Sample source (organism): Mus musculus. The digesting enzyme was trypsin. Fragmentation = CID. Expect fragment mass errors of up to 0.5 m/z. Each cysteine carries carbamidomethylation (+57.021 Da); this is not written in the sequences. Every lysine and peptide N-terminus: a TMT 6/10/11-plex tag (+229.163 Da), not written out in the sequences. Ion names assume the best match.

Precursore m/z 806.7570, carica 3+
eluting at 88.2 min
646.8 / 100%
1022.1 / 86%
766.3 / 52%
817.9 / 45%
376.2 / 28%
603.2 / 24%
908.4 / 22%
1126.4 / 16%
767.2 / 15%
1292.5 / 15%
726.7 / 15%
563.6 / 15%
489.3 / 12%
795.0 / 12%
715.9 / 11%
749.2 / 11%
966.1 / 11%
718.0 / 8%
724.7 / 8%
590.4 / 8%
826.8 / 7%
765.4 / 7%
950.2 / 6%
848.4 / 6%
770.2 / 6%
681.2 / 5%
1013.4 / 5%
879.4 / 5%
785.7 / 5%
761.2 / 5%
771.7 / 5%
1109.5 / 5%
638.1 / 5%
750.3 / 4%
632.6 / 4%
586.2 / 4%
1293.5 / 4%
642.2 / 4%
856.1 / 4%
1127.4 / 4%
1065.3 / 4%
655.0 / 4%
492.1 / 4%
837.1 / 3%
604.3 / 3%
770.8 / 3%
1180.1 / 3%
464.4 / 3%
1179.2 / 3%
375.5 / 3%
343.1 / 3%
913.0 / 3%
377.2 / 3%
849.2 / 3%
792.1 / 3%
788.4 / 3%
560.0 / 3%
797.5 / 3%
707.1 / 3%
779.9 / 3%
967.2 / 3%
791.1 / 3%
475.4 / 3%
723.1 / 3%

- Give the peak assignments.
  376.2  y1
489.3  y2
603.2  y3
766.3  y4
879.4  y5
966.1  y6
1126.4  y7
563.6  y7^2+
848.4  y13^2+
492.1  b2
723.1  b4
837.1  b6
950.2  b7
1065.3  b8
1292.5  b10
646.8  b10^2+
726.7  b11^2+
770.2  b12^2+
826.8  b13^2+
908.4  b14^2+
1022.1  b16^2+
586.2  y3-NH3
749.2  y4-NH3
1109.5  y7-NH3
817.9  b13-H2O^2+
377.2  y1 13C
604.3  y3 13C
750.3  y4-NH3 13C
767.2  y4 13C
967.2  y6 13C
1127.4  y7 13C
1293.5  b10 13C

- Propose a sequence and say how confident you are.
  {"YVACGGLDNICSIYNLK": "almost certain, 99%"}

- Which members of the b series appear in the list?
  b2, b4, b6, b7, b8, b10, b11, b12, b13, b14 and b16.

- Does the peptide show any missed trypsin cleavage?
  There are none.